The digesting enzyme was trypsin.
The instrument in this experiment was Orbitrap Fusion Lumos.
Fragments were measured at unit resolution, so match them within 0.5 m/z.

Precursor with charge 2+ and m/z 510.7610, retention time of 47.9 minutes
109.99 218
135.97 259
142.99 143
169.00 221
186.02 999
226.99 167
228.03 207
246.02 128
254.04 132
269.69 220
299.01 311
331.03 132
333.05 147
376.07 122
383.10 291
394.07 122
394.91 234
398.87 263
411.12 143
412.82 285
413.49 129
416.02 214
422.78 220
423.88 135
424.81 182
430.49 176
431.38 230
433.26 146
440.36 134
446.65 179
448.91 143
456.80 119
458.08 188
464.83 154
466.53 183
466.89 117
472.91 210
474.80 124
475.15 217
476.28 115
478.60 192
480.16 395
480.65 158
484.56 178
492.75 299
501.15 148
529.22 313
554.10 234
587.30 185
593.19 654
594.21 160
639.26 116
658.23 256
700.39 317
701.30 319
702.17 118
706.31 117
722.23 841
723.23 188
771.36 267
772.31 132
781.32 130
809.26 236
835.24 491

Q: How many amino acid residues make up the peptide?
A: Number of residues: 9.

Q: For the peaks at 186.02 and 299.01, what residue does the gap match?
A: That is a gap of 112.99, so it matches leucine or isoleucine (L/I) (residue mass 113.08).

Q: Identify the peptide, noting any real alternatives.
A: ANLELM(ox)ASR (prob. 0.99)

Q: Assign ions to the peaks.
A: 169.00 (b_2-NH3); 186.02 (b_2); 299.01 (b_3); 333.05 (y_3); 411.12 (b_4-NH3); 475.15 (y_8^2+); 480.16 (y_4); 593.19 (y_5); 594.21 (y_5 isotope); 722.23 (y_6); 723.23 (y_6 isotope); 835.24 (y_7)

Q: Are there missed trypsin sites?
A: Zero.

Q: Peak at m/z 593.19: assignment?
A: m/z 593.19, ion y_5, the last 5 residues (LMASR), charge 1+.

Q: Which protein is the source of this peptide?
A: Glutathione S-transferase (H16_A1103, Q0KCM7), residues 203 to 211.